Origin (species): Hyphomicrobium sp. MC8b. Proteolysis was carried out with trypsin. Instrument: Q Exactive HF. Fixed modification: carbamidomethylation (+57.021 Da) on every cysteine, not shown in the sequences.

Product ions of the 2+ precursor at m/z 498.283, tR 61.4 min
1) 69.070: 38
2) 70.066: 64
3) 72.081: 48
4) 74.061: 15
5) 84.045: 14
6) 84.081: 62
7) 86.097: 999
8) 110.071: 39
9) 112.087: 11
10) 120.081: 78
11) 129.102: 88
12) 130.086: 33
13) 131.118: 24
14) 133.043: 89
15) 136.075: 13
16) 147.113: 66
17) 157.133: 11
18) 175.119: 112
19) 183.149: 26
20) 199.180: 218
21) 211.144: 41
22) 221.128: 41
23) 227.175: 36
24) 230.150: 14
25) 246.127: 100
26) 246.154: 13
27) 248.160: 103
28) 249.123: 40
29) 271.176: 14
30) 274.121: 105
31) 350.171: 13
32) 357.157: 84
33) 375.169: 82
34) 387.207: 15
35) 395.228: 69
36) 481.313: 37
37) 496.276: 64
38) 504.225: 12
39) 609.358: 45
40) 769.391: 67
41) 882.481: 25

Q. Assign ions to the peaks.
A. imm L/I at 86.097, a2+ at 199.180, int(LC) at 274.121, y2+ at 248.160, int(LC-CO) at 246.127, imm C(cam) at 133.043, y1-H2O+ at 129.102, int(CLT-H2O) at 357.157, int(CLT) at 375.169, imm F at 120.081, y3+ at 395.228, y6+ at 769.391, y1+ at 147.113, y4+ at 496.276, imm K-NH3 at 84.081, y5+ at 609.358, int(TF-CO) at 221.128, int(TF) at 249.123, b2+ at 227.175, y1-NH3+ at 130.086, y7+ at 882.481, imm T at 74.061, b3+ at 387.207, y2-H2O+ at 230.150, int(TFT) at 350.171

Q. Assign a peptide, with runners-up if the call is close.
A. ILCLTFTK
Assignment confidence: 99%

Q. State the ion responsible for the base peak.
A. It is imm L/I at m/z 86.097: the immonium ion of leucine or isoleucine.

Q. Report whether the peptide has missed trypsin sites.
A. No, none.

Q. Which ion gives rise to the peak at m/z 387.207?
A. What appears at m/z 387.207 is b3+, namely the first 3 residues (ILC), charge 1+.